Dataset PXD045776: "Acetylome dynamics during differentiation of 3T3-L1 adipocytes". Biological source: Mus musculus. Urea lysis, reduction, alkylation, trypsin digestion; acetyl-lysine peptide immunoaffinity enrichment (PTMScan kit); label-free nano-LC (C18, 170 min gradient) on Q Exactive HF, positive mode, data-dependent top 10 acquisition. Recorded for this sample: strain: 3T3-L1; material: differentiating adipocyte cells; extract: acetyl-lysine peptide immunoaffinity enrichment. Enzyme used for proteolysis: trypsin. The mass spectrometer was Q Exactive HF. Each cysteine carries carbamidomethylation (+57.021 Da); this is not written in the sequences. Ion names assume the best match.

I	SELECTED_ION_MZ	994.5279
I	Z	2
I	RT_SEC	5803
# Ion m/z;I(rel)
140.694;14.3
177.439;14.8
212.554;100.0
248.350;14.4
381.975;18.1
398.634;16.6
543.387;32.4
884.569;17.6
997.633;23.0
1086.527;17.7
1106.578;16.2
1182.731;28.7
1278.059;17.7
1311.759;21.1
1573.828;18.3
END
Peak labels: 543.39 y4 | 1182.73 y10 | 997.63 y8 | 1311.76 y11 | 1573.83 y13 | 884.57 y7
Putative peptide: ASQQDFENALNQVK[+42.0106]LLK (prob. 85%) or none of these (prob. 15%)
Monoisotopic mass: 1987.0375 Da
Error: +1.9 ppm
Explained intensity: 38%
Neutral mass: 1987.041 Da